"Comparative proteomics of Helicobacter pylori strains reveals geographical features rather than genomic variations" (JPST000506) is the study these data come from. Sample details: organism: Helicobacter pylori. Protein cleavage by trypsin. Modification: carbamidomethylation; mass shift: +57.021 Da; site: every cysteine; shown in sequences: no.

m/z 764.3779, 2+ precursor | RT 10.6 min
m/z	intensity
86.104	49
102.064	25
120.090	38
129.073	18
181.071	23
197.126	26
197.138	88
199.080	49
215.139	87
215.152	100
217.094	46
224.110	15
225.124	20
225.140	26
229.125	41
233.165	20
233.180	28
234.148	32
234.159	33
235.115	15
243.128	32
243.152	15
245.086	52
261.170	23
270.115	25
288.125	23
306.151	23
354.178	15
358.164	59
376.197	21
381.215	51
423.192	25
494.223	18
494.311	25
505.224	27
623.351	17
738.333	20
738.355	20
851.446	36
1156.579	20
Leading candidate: EIESAFIDELFSK
Estimated probability: 99%
Theoretical neutral mass: 1526.7504 Da | Cleavages seen: 6 of 12 | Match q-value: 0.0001 | Precursor neutral mass: 1526.741 Da | Residues the ladder does not order: E1-E3, S4-F6, E9-L10, S12-K13
Fragment annotation: a(2) (215.139), int. IDE (358.164), y(3) (381.215), y(7) (851.446), y(2) (234.148), b(2)-H2O (225.124), y(6) (738.355), y(10) (1156.579), y(5) (623.351)